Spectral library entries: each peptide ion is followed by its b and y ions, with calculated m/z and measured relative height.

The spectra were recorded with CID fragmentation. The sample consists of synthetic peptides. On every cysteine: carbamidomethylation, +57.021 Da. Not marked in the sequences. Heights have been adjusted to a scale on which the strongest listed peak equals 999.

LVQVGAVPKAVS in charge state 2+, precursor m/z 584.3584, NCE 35
205.118	30	y2
213.160	70	b2
341.218	380	b3
404.250	20	y4
440.287	290	b4
446.784	20	b9++
478.282	260	y10++
482.303	390	b10++
497.308	150	b5
501.303	999	y5
527.816	30	y11++
531.837	869	b11++
568.345	280	b6
600.372	270	y6
667.414	719	b7
671.409	240	y7
728.430	919	y8
764.466	20	b8
827.499	350	y9
892.561	30	b9
955.557	110	y10
963.599	350	b10
1062.667	100	b11

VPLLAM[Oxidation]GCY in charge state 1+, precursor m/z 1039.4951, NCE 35
310.213	10	b3
342.112	40	y2
399.133	60	y3
423.297	70	b4
494.334	310	b5
546.169	250	y4
617.206	500	y5
641.369	549	b6
698.391	320	b7
730.290	500	y6
843.374	180	y7
858.421	999	b8
940.427	460	y8

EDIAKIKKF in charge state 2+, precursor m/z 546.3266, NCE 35
166.086	28	y1
245.077	111	b2
294.181	305	y2
332.231	55	y5++
358.161	83	b3
367.750	55	y6++
399.740	139	b7++
422.276	611	y3
424.292	999	y7++
429.198	83	b4
463.787	999	b8++
481.805	166	y8++
535.360	111	y4
557.293	55	b5
663.455	250	y5
670.377	305	b6
734.492	333	y6
798.472	278	b7
847.576	83	y7
926.567	83	b8